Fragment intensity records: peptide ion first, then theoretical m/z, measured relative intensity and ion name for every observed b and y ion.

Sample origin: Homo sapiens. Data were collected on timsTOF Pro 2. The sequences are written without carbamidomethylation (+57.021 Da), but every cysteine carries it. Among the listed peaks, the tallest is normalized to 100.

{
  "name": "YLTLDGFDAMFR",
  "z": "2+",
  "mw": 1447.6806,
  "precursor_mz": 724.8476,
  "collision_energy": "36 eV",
  "peakList": [[277.155, 27, "b2"], [322.187, 9, "y2"], [378.202, 46, "b3"], [453.228, 10, "y3"], [524.265, 21, "y4"], [606.313, 9, "b5"], [639.292, 59, "y5"], [786.360, 32, "y6"], [843.382, 91, "y7"], [958.409, 35, "y8"], [1071.493, 41, "y9"], [1172.541, 100, "y10"], [1285.625, 20, "y11"]]
}

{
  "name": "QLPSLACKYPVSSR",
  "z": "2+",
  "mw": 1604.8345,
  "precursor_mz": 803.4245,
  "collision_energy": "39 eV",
  "peakList": [[545.304, 100, "y5"], [708.367, 65, "y6"], [836.462, 35, "y7"], [996.493, 61, "y8"], [1061.545, 29, "b9"], [1067.530, 32, "y9"], [1180.614, 14, "y10"], [1267.646, 15, "y11"], [1364.699, 47, "y12"]]
}

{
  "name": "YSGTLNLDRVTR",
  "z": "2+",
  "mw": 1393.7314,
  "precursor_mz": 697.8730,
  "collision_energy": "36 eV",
  "peakList": [[308.124, 76, "b3"], [375.235, 100, "y3"], [409.172, 93, "b4"], [522.256, 61, "b5"], [531.336, 92, "y4"], [646.363, 15, "y5"], [759.447, 14, "y6"], [864.410, 15, "b8"], [1087.622, 70, "y9"], [1144.643, 68, "y10"], [1220.627, 14, "b11"]]
}

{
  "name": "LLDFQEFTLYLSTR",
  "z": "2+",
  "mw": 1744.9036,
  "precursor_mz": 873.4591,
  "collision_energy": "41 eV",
  "peakList": [[227.175, 65, "b2"], [276.167, 48, "y2"], [342.202, 100, "b3"], [363.199, 31, "y3"], [476.283, 23, "y4"], [489.271, 26, "b4"], [617.329, 86, "b5"], [639.346, 12, "y5"], [746.372, 24, "b6"], [752.430, 60, "y6"], [853.478, 11, "y7"], [994.488, 23, "b8"], [1000.546, 61, "y8"], [1107.572, 14, "b9"], [1129.589, 68, "y9"], [1257.647, 24, "y10"], [1270.635, 11, "b10"], [1404.716, 23, "y11"], [1519.743, 35, "y12"], [1632.827, 12, "y13"]]
}

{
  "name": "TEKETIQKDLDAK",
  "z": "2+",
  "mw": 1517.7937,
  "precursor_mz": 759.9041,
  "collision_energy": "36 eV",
  "peakList": [[488.235, 39, "b4"], [561.288, 42, "y5"], [689.383, 19, "y6"], [1031.573, 17, "y9"], [1301.658, 33, "b11"], [1372.695, 100, "b12"]]
}

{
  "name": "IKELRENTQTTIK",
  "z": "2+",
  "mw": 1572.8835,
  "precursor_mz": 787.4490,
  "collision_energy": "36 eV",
  "peakList": [[260.197, 73, "y2"], [371.229, 100, "b3"], [462.292, 20, "y4"], [691.398, 80, "y6"], [1090.585, 22, "y9"], [1112.606, 18, "b9"], [1213.654, 72, "b10"], [1314.701, 82, "b11"]]
}

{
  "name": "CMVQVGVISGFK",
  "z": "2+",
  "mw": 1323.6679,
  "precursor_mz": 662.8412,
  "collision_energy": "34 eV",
  "peakList": [[147.113, 19, "y1"], [292.078, 88, "b2"], [294.181, 9, "y2"], [351.203, 31, "y3"], [391.147, 38, "b3"], [438.235, 78, "y4"], [519.205, 42, "b4"], [551.319, 97, "y5"], [618.274, 20, "b5"], [650.387, 37, "y6"], [675.295, 85, "b6"], [707.409, 100, "y7"], [774.364, 21, "b7"], [806.477, 60, "y8"], [887.448, 23, "b8"], [934.536, 48, "y9"], [1033.604, 56, "y10"], [1164.645, 19, "y11"]]
}

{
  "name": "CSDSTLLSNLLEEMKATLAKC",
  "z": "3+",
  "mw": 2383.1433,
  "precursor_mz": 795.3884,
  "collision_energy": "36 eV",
  "peakList": [[363.097, 48, "b3"], [378.181, 33, "y3"], [450.129, 68, "b4"], [551.177, 14, "b5"], [592.312, 15, "y5"], [663.349, 100, "y6"], [664.261, 32, "b6"], [760.894, 15, "y13++"], [777.345, 16, "b7"], [804.410, 90, "y14++"], [917.494, 66, "y16++"], [968.018, 35, "y17++"], [1011.534, 39, "y18++"], [1069.048, 30, "y19++"], [1607.813, 41, "y14"]]
}

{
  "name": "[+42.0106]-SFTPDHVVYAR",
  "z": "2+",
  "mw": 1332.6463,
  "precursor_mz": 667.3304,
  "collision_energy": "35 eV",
  "peakList": [[409.219, 9, "y3"], [508.288, 90, "y4"], [607.356, 56, "y5"], [727.305, 22, "b6"], [744.415, 59, "y6"], [859.442, 69, "y7"], [956.495, 100, "y8"], [1057.542, 33, "y9"], [1159.542, 32, "b10"]]
}

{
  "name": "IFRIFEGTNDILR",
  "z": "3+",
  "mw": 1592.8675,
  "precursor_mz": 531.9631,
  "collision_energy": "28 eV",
  "peakList": [[401.287, 47, "y3"], [417.261, 100, "b3"], [516.314, 19, "y4"], [530.345, 79, "b4"], [630.357, 19, "y5"], [740.899, 67, "y12++"], [863.477, 40, "b7"]]
}

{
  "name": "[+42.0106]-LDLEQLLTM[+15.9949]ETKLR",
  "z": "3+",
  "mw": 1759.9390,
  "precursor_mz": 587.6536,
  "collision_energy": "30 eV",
  "peakList": [[288.203, 64, "y2"], [323.698, 100, "y5++"], [397.215, 65, "y6++"], [504.281, 53, "y8++"], [646.388, 49, "y5"], [737.379, 51, "b12++"], [803.429, 49, "y13++"], [968.530, 28, "b8"], [1115.565, 28, "b9"]]
}

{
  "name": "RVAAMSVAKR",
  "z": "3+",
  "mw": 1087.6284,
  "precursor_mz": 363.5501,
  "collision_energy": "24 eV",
  "peakList": [[256.177, 100, "b2"], [303.214, 46, "y2"], [327.214, 42, "b3"], [374.251, 94, "y3"], [398.251, 82, "b4"], [466.771, 32, "y9++"], [473.319, 14, "y4"], [529.292, 13, "b5"], [560.352, 56, "y5"], [616.324, 56, "b6"], [691.392, 32, "y6"]]
}

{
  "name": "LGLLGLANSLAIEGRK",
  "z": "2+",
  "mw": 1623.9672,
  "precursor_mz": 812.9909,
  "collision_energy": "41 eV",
  "peakList": [[284.197, 39, "b3"], [360.235, 48, "y3"], [397.281, 49, "b4"], [454.302, 100, "b5"], [489.278, 26, "y4"], [567.386, 20, "b6"], [602.362, 18, "y5"], [638.424, 16, "b7"], [673.399, 8, "y6"], [786.483, 31, "y7"], [839.499, 19, "b9"], [873.515, 29, "y8"], [987.558, 28, "y9"], [1023.620, 40, "b11"], [1058.595, 47, "y10"], [1171.679, 20, "y11"], [1228.701, 38, "y12"], [1265.746, 17, "b13"]]
}